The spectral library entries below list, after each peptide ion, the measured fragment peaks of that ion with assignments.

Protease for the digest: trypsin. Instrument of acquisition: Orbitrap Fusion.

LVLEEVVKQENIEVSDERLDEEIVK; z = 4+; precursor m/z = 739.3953
166.061|4
173.424|18
175.118|5
185.164|56 [a2+]
201.123|5
213.159|29 [b2+]
215.137|8 [int LE-CO]
220.107|6
237.134|15
243.133|14 [int LE]
244.164|22
246.181|6 [y2+]
326.243|7 [b3+]
372.176|6 [int LEE]
419.216|4
433.214|7
471.243|10 [int VLEE]
490.229|5
525.749|5
542.326|13
565.805|14 [y9++]
590.280|4
611.840|9
617.352|6 [y5+]
636.350|5
641.398|13
646.374|4
669.360|5
674.302|5
686.342|4
688.330|7
708.355|8
712.614|20
712.863|10
713.378|8
716.367|11 [y12++]
717.942|7
718.995|6
725.034|11 [y18+++]
725.711|5
743.366|4
758.061|10 [y19+++]
763.378|4
769.377|5
780.889|21 [y13++]
788.402|8
791.079|7 [y20+++]
801.097|4
828.093|6
828.761|12
834.095|23 [y21+++]
837.430|7 [y14++]
845.441|5
871.107|12
872.432|4
877.110|36 [y22+++]
887.428|5
894.443|8 [y15++]
898.970|6
903.125|5
909.128|8
910.447|4
914.505|6
914.570|4
914.804|100 [y23+++]
918.452|5
942.487|5
947.830|8 [y24+++]
948.158|15 [y24+++ 13C]
955.502|5
956.470|6
958.977|11 [y16++]
961.447|5
979.463|5
981.533|4
986.990|5
987.508|6
991.484|5
992.021|6
992.507|8
1014.493|10 [y17-NH3++]
1015.573|5
1023.001|24 [y17++]
1037.518|5
1045.488|5
1060.527|9
1071.524|6
1072.513|6
1087.052|12 [y18++]
1087.550|19 [y18++ 13C]
1094.541|5
1104.032|4
1128.053|4
1136.574|11 [y19++]
1137.556|8
1159.625|5
1162.652|6
1163.639|5
1192.574|7
1250.126|5
Probability correct: 99%

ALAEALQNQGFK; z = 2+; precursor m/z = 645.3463
120.081|12 [immonium F]
129.102|21 [y1-H2O+]
130.086|8 [y1-NH3+]
136.075|34
143.117|6
147.112|16 [y1+]
157.133|100 [a2+]
171.076|3
171.112|6
173.092|14 [int AE-CO]
173.128|4
185.128|93 [b2+]
189.086|3
197.128|5
201.087|44 [int AE]
211.144|9
215.139|9
225.123|5
233.165|3
243.133|5
253.191|3
254.149|4
256.165|33 [b3+]
265.118|5
272.124|42 [int AEA]
294.181|11 [y2+]
296.160|4 [int LAE-H2O]
300.157|10
302.132|4
314.171|7 [int LAE]
317.113|3
322.140|5
327.203|5
339.203|4
340.182|3
342.165|4
343.162|10
351.202|18 [y3+]
357.213|14 [a4+]
367.196|8 [b4-H2O+]
367.236|8
385.208|20 [b4+]
411.161|4
411.225|7
417.727|4 [y7++]
428.249|7 [a5+]
438.236|6 [b5-H2O+]
453.262|3
456.245|22 [b5+]
462.237|6 [y4-NH3+]
479.263|12 [y4+]
517.765|3 [y9++]
535.275|6
544.773|3 [y10-NH3++]
553.283|4 [y10++]
553.783|4 [y10++ 13C]
554.614|4
555.288|5
569.326|9 [b6+]
573.312|3
576.277|9 [y5-NH3+]
592.308|3
593.303|49 [y5+]
609.313|4
609.641|4
609.978|4
614.825|3
615.320|6
664.341|5
671.345|13
687.328|4
688.351|3
703.354|10
704.337|30 [y6-NH3+]
713.361|8
713.699|9
714.018|3
721.362|64 [y6+]
741.381|3
756.392|4
759.882|7
771.423|46
791.348|3
794.407|3 [b8-NH3+]
817.422|7 [y7-NH3+]
818.417|14
834.445|84 [y7+]
888.452|10 [y8-NH3+]
905.481|93 [y8+]
939.503|4
941.530|4
1016.510|6 [y9-H2O+]
1017.503|8 [y9-NH3+]
1034.522|52 [y9+]
1069.547|4
1070.001|4
1070.518|3
1087.546|5 [y10-H2O+]
1088.531|6 [y10-NH3+]
1105.559|69 [y10+]
Probability correct: 99%